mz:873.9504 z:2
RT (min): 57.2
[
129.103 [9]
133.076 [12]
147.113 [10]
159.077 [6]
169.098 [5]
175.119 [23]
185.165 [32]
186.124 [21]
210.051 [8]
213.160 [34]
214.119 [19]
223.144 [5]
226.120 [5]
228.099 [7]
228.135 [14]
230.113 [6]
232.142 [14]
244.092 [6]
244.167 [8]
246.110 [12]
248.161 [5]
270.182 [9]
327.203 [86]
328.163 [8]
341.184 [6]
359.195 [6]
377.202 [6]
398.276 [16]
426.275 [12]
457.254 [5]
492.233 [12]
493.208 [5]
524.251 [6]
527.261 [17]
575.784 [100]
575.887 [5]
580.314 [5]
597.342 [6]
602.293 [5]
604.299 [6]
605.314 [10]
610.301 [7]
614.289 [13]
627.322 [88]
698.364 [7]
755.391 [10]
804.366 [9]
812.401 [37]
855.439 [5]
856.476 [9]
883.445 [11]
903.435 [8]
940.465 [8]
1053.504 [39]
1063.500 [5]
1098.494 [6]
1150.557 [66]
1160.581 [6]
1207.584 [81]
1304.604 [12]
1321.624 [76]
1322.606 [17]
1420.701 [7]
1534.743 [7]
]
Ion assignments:
175.119: y1+
232.142: y2+
457.254: y4+
627.322: y6+
698.364: y7+
755.391: y8+
812.401: y9+
883.445: y10+
940.465: y11+
1053.504: y12+
527.261: y12++
1150.557: y13+
575.784: y13++
1207.584: y14+
604.299: y14++
1321.624: y15+
1420.701: y16+
1534.743: y17+
213.160: b2+
327.203: b3+
426.275: b4+
597.342: b6+
610.301: y6-NH3+
1304.604: y15-NH3+
580.314: b6-NH3+
185.165: a2+
398.276: a4+
186.124: NV-CO internal
214.119: NV internal
226.120: PQ internal
228.135: IN internal
328.163: NVN internal
Interpretation: VINVNGPP[+15.9949]GAGGAP[+15.9949]GPQGR
How sure: leaning
Measured neutral mass: 1745.886 Da

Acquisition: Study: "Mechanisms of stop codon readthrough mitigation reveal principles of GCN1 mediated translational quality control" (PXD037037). Organisms in this study: Caenorhabditis elegans and Homo sapiens. Proteolysis was carried out with trypsin. Measured on Q Exactive HF (HCD).